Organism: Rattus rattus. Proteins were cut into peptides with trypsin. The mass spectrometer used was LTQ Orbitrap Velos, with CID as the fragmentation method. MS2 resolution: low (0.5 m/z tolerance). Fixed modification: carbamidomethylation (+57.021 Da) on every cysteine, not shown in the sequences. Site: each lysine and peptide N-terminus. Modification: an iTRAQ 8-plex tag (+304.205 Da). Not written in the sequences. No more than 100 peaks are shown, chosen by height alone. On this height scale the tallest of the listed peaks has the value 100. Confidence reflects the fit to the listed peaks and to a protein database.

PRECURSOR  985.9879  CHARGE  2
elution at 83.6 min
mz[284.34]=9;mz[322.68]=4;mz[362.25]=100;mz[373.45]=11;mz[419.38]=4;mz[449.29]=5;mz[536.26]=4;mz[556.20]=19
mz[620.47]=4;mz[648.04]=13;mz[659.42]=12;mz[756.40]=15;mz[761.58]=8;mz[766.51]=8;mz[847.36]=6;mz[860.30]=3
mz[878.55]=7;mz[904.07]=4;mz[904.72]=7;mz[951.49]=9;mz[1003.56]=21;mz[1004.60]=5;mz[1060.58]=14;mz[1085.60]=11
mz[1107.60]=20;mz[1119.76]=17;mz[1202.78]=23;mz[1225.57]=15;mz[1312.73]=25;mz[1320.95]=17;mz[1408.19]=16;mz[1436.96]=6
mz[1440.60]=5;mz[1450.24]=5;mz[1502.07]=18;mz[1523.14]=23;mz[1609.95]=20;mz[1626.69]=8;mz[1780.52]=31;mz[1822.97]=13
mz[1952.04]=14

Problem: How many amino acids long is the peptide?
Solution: It contains 14 residues.

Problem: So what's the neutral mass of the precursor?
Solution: It is 1969.961 Da, since (m/z − 1.00728) × 2 gives that value.

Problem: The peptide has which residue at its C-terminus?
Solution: Phenylalanine, i.e. F.

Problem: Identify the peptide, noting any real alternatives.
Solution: LLQSPCPFCDSPVF
Est. probability: 0.99

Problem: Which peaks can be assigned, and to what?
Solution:
y3	362.25
y4	449.29
y10	1225.57
y11	1312.73
y12	1440.60
b3	659.42
b6	1003.56
b10	1523.14
b11	1609.95
b6+i	1004.60

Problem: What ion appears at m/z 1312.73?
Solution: The ion y11 gives the peak at m/z 1312.73; it corresponds to the last 11 residues (SPCPFCDSPVF), charge 1+.

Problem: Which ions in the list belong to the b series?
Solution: b3, b6, b10 and b11.